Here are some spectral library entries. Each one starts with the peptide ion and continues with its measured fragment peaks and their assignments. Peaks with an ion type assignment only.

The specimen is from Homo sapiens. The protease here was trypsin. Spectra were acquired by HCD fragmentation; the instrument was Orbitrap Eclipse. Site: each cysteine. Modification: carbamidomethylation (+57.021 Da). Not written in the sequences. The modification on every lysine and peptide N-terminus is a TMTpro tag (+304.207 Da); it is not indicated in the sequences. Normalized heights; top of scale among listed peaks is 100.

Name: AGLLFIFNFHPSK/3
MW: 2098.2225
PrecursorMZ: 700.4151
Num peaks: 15
110.071 55 immonium H
120.081 72 immonium F
305.214 25 tag ion
433.273 9 b_2
451.320 48 y_1
518.363 14 a_3
538.352 19 y_2
546.357 46 b_3
635.405 95 y_3
659.441 100 b_4
778.516 12 a_5
806.510 86 b_5
919.594 33 b_6
1066.666 8 b_7
1180.707 9 b_8
How sure: very high